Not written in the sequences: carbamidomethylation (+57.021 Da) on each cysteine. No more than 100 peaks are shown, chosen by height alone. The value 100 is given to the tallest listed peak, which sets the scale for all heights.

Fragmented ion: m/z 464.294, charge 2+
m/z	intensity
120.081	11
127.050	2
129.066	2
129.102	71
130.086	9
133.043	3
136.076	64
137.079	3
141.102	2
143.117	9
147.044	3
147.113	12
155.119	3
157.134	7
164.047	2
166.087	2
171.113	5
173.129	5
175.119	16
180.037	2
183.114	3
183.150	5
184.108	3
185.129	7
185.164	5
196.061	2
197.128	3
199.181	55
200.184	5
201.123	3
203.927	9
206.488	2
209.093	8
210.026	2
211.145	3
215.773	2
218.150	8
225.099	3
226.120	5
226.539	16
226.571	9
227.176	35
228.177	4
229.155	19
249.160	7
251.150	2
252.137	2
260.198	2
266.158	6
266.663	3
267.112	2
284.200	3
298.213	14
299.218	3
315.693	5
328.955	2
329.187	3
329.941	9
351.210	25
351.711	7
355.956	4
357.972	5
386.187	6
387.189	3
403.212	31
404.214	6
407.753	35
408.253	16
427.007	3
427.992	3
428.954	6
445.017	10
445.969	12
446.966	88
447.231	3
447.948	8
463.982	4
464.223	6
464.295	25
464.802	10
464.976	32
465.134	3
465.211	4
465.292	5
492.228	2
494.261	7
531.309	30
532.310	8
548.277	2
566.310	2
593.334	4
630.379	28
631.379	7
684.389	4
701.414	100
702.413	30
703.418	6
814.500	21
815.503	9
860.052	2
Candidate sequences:
- ILAVKPMR, probability 99%
PTMs: none
Elemental formula: C42H78N12O9S
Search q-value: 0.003
Residues whose order the peaks leave open: P6-M7
Ion assignments: y6 701.414; a2 199.181; y7^2+ 407.753; b2 227.176; y3 403.212; y4 531.309; y6 iso1 702.413; y5 630.379; y6^2+ 351.210; p^2+ 464.295; y7 814.500; y1 175.119; y7^2+ iso1 408.253; b3 298.213; int(AV-28) 143.117; y7 iso1 815.503; y4 iso1 532.310; y6^2+ iso1 351.711; y5 iso1 631.379; int(LA-28) 157.134; int(LA) 185.129; y3-17 386.187; y3 iso1 404.214; y6 iso2 703.418; y4^2+ 266.158; a2 iso1 200.184; y5^2+ 315.693; int(AV) 171.113; y6-17 684.389; b2 iso1 228.177; y3-17 iso1 387.189; y4^2+ iso1 266.663; b3 iso1 299.218; int(LAV) 284.200

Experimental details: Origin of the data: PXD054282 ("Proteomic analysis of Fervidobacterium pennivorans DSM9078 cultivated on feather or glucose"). The sample material stems from Fervidobacterium pennivorans DSM 9078. The sample: strain: DSM 9078; genome: CP003260. Digested with trypsin. These spectra were measured on Orbitrap Exploris 480.